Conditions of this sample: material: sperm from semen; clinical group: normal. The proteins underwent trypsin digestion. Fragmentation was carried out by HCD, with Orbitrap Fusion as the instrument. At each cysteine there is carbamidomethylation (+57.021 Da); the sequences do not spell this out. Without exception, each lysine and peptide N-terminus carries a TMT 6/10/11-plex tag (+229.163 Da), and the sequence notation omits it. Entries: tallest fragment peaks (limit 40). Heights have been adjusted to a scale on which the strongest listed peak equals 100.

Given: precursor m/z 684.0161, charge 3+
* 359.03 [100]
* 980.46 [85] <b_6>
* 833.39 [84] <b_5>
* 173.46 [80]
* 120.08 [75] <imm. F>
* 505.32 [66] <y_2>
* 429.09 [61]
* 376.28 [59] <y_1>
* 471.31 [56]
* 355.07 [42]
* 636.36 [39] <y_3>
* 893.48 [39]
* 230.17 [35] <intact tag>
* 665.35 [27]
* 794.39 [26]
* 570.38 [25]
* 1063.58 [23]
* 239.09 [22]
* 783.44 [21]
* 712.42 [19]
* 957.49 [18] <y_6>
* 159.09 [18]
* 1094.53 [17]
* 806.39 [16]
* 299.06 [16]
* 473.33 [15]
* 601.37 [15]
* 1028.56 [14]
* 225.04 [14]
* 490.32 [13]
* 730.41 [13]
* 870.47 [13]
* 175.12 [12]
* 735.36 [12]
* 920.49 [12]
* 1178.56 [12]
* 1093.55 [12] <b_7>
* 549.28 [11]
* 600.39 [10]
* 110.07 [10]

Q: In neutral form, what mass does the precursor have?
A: The m/z less the proton mass (1.00728), all multiplied by 3, is 2049.026 Da.

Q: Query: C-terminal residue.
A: Lysine (K).

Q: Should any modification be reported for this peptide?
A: No modification to report.

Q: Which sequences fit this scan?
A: MEIDDFLSSFMEK (confident, 99%)

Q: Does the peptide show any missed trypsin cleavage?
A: None.

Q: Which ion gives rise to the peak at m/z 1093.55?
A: m/z 1093.55 is identified as b_7, representing the first 7 residues (MEIDDFL), charge 1+.

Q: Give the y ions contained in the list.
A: y1, y2, y3 and y6.

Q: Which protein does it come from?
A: Vacuolar protein sorting-associated protein 37A (VPS37A, Q8NEZ2), residues 357 to 369.